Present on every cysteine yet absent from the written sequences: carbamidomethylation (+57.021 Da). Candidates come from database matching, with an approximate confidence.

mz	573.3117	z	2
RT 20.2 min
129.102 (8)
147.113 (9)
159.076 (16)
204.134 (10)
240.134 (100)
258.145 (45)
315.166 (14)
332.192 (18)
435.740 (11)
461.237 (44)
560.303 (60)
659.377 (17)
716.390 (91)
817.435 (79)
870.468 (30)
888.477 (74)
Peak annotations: 147.113 is y(1) +K | 204.134 is y(2) +G | 332.192 is y(3) +Q | 461.237 is y(4) +E | 560.303 is y(5) +V | 659.377 is y(6) +V | 716.390 is y(7) +G | 817.435 is y(8) +T | 888.477 is y(9) +A | 159.076 is b(2) +GT | 258.145 is b(3) +V | 129.102 is y(1)-H2O | 315.166 is y(3)-NH3 | 870.468 is y(9)-H2O | 435.740 is y(9)-H2O 2+ | 240.134 is b(3)-H2O
ID: GTVATGVVEQGK [0.99]
Modifications: none; Molecular formula: C48H84N14O18; Calculated mass: 1144.6088 Da; Mass error: +0.0 ppm; Explained intensity: 100%; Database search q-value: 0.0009; Precursor neutral mass: 1144.609 Da; Order not fixed by the main ion series: G1-T2

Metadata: Experimental condition: organism: Medusavirus; material: purified virus particles; extract: whole virion proteins, tryptic digest; genome: AP018495. The digestion used trypsin. Instrument = Q Exactive Plus.